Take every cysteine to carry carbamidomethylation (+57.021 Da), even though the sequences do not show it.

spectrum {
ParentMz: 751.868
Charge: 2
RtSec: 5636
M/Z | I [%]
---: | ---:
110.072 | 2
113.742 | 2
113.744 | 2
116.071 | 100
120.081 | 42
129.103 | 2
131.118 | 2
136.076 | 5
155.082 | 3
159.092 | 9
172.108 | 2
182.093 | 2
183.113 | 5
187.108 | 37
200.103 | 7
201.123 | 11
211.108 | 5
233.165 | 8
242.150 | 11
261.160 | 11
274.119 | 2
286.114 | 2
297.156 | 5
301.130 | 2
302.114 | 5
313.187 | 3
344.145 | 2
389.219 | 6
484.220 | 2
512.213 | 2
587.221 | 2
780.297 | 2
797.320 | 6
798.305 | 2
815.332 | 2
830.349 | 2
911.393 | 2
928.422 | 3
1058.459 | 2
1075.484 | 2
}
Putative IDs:
* EVDWNNGIFLQAP, probability 0.99
Modified residues: none
Elemental formula: C69H99N17O21
Calculated mass: 1501.7201 Da
Precursor neutral mass: 1501.721 Da
Order not fixed by the main ion series: E1-D3, W4-G7, L10-Q11
Fragment matches:
y1 116.071
y2 187.108
b3 344.145
b7 815.332
b8 928.422
b9 1075.484
y3-H2O 297.156
b2-H2O 211.108
b4-H2O 512.213
b7-H2O 797.320
b7-NH3 798.305
b8-NH3 911.393
b9-NH3 1058.459
a2 201.123
int(QA-CO) 172.108
int(QA) 200.103
int(IF-CO) 233.165
int(LQ) 242.150
int(IF) 261.160
int(DW-CO) 274.119
int(NNG) 286.114
int(WN) 301.130
int(DW) 302.114
int(LQA) 313.187
int(FLQ) 389.219
imm. F 120.081
imm. W 159.092

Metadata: Protein digestion was performed with trypsin. Analysis was carried out on Q Exactive.